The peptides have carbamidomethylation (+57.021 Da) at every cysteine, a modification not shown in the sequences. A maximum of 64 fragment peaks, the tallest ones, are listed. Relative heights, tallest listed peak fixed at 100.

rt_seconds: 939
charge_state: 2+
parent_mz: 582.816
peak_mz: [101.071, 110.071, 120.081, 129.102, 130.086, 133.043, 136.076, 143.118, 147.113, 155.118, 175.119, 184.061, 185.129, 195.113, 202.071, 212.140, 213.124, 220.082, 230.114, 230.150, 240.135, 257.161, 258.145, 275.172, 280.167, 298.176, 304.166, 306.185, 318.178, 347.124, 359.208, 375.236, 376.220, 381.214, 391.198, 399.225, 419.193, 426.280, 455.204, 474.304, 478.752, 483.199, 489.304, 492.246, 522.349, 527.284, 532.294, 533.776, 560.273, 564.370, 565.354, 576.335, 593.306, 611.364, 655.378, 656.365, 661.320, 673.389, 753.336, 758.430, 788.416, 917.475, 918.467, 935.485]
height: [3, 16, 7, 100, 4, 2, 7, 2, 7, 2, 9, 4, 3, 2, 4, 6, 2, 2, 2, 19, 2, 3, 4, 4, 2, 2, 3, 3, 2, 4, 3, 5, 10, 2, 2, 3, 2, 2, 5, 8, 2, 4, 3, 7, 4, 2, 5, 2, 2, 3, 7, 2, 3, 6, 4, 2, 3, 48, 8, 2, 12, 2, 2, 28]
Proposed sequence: TKFDPSLTQK (99%)
Modifications: none | Molecular formula: C52H85N13O17 | Calculated monoisotopic mass: 1163.6186 Da | Intensity explained: 69% | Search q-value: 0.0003 | Protein match: Alpha-2-antiplasmin (Serpinf2, Q61247) | Protein positions: 243-252 | Taxon: Mus musculus | Order not shown by the fragments: none
Peaks accounted for: 129.10 -> y(1)-18, 673.39 -> y(6), 935.49 -> y(8), 230.15 -> b(2), 788.42 -> y(7), 376.22 -> y(3), 120.08 -> Imm-F, 492.25 -> b(4), 147.11 -> y(1), 212.14 -> b(2)-18, 532.29 -> y(9)^2, 655.38 -> y(6)-18, 258.15 -> y(2)-17, 130.09 -> y(1)-17, 275.17 -> y(2), 101.07 -> Imm-Q, 489.30 -> y(4), 257.16 -> y(2)-18, 399.23 -> internal PSLT, 359.21 -> b(3)-18, 576.34 -> y(5), 527.28 -> internal PSLTQ, 230.11 -> internal TQ, 391.20 -> internal KFD, 213.12 -> b(2)-17, 917.48 -> y(8)-18, 280.17 -> internal PSL-18, 298.18 -> internal PSL, 918.47 -> y(8)-17, 656.37 -> y(6)-17

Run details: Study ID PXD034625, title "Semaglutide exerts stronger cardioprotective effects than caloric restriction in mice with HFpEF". Species of origin: Mus musculus. Conditions of this sample: material: blood plasma. Proteolysis: trypsin. The peptide ions were fragmented by HCD.